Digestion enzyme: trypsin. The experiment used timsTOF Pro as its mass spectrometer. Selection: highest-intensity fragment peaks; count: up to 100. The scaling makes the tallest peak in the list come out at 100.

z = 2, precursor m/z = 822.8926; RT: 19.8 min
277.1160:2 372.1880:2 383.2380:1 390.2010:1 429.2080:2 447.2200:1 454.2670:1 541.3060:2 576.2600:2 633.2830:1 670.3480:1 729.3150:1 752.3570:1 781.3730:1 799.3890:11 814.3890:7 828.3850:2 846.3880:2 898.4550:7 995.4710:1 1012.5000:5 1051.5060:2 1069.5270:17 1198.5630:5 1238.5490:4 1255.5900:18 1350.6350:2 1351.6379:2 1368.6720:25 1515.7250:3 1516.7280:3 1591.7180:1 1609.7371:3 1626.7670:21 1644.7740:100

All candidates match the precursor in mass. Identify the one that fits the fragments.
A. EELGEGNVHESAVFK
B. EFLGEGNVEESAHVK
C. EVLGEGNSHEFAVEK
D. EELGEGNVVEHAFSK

Choice B, EFLGEGNVEESAHVK. b and y ions matched to peaks: 4 for A, 17 for B, 1 for C and 3 for D.

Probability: 99%
Peaks accounted for:
- 277.1160: b2
- 372.1880: b3-H2O
- 383.2380: y3
- 390.2010: b3
- 429.2080: b4-H2O
- 447.2200: b4
- 454.2670: y4
- 541.3060: y5
- 576.2600: b5
- 633.2830: b6
- 670.3480: y6
- 729.3150: b7-H2O
- 781.3730: y7-H2O
- 799.3890: y7
- 814.3890: precursor-NH3²⁺
- 828.3850: b8-H2O
- 846.3880: b8
- 898.4550: y8
- 995.4710: y9-NH3
- 1012.5000: y9
- 1051.5060: y10-H2O
- 1069.5270: y10
- 1198.5630: y11
- 1238.5490: y12-NH3
- 1255.5900: y12
- 1350.6350: y13-H2O
- 1351.6379: y13-NH3
- 1368.6720: y13
- 1515.7250: y14
- 1516.7280: y14+i
- 1644.7740: precursor